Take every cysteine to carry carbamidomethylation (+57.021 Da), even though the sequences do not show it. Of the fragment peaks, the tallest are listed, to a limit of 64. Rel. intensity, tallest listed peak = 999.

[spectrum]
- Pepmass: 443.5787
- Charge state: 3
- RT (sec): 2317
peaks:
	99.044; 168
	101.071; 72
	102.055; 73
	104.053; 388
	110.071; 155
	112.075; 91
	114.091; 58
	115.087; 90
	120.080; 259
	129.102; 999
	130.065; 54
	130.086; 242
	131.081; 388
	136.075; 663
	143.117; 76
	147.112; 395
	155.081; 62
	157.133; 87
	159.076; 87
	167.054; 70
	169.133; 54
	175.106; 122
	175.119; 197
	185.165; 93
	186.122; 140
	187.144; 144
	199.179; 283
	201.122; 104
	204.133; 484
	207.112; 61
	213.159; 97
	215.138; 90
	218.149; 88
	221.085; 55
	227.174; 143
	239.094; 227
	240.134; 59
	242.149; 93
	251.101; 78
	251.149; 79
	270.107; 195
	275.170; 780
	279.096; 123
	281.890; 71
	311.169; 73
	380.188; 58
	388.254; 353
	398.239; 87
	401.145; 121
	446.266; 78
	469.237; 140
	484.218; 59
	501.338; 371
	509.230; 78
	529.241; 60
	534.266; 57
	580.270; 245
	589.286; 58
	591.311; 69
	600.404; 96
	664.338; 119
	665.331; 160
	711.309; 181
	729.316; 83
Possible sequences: {"EAKPGDMVLIAGK": "99%"}
Mods: none
Calculated mass: 1327.7170 Da
Precursor error: -2.0 ppm
Cleavages seen: 6 of 12
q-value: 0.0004
Protein match: UDP-N-acetylmuramoyl-L-alanyl-D-glutamate--2,6-diaminopimelate ligase (murE, A0A0K2G7X0)
Residues: 456-468
Organism: Nitrospira moscoviensis
Fragment assignments: y1-H2O = 129.102 | y3 = 275.170 | y2 = 204.133 | y1 = 147.112 | Imm-M = 104.053 | y5 = 501.338 | y4 = 388.254 | b6-H2O = 580.270 | y1-NH3 = 130.086 | PGD internal = 270.107 | b7-H2O = 711.309 | y2-H2O = 186.122 | PGDM internal = 401.145 | y6 = 600.404 | IAG internal = 242.149 | b7 = 729.316 | a1 = 102.055 | b3-H2O = 311.169

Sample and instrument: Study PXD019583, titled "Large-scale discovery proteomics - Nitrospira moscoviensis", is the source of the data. The sample was taken from Nitrospira moscoviensis. The sample: run type: fraction series; strain: M-1; genome: NZ_CP011801.1; material: cells; medium: NOB mineral salts medium with nitrite; setting: membrane bioreactor, steady state; extract: soluble protein fraction, high pH reversed-phase fractionated; fraction: high pH fraction 3. The protease here was trypsin. Acquired on Q Exactive.